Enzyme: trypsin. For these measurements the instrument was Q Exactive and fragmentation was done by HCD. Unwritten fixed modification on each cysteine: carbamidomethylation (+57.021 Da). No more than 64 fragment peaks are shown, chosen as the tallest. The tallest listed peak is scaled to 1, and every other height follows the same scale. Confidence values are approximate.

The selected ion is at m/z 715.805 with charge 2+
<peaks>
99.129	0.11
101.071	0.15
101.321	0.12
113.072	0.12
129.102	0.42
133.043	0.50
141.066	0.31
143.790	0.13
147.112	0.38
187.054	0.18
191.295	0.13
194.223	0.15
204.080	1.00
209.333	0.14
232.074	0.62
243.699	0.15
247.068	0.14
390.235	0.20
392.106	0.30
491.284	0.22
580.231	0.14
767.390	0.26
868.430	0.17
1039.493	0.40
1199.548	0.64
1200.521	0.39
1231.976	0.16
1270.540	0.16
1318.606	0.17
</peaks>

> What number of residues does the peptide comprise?
A total of 13 residues.

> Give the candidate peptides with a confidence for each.
CACGNTFETGSVK
Match probability: 99%

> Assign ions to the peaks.
129.102 y1-H2O | 133.043 a1 | 147.112 y1 | 204.080 a2 | 232.074 b2 | 390.235 y4 | 392.106 b3 | 491.284 y5 | 767.390 y7 | 868.430 y8 | 1039.493 y10 | 1199.548 y11

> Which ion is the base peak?
The peak at m/z 204.080 is assigned to a2, which represents the first 2 residues (CA), charge 1+, minus CO.

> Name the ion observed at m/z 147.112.
m/z 147.112 is assigned as y1, that is, the last residue (K), charge 1+.

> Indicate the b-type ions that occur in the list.
b2 and b3.